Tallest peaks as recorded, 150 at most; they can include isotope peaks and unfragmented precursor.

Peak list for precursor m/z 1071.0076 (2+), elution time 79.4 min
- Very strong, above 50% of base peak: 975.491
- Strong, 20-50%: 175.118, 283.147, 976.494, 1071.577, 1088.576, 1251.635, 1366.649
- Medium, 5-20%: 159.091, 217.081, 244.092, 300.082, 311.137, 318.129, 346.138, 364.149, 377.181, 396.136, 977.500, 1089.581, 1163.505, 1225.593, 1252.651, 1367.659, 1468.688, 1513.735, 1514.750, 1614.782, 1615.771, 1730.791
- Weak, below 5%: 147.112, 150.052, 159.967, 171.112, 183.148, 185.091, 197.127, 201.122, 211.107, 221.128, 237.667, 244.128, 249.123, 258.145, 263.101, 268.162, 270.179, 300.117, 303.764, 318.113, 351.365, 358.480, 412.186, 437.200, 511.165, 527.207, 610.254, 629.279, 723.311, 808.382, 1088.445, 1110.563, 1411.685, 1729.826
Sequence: YFTDTFDYLPMTAVVSDR (high)
Intensity explained: 67%
Bond coverage: 10 of 17
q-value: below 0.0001
Source protein: Serine/threonine-protein phosphatase (PTTT1_LOCUS25775, A0A8J9TDW4)
Protein's organism: Phaeodactylum tricornutum
Observed mass: 2140.001 Da
Stretches of unproven order: Y1-F2, P10-V15, S16-D17
Peak labels: y9 = 975.49; y9 13C = 976.49; y1 = 175.12; y12 = 1366.65; a2 = 283.15; y11 = 1251.64; y10 = 1088.58; b2 = 311.14; y12 13C = 1367.66; y10 13C = 1089.58; internal-TDT = 318.13; y13 = 1513.74; internal-FTD = 364.15; y9 13C2 = 977.50; internal-FTD-H2O = 346.14; y3 = 377.18; internal-TD = 217.08; y14 = 1614.78; internal-TDT-H2O = 300.12; y15 = 1729.83; b4 = 527.21; internal-FT = 249.12; b3 = 412.19; b5-H2O = 610.25; internal-FD = 263.10; internal-AV = 171.11; internal-AVV = 270.18; internal-FT-CO = 221.13

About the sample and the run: The origin of the sample is Phaeodactylum tricornutum. Sample conditions: material: cells. Enzymatic digestion was performed using trypsin. The mass spectrometer used for acquisition was Q Exactive Plus.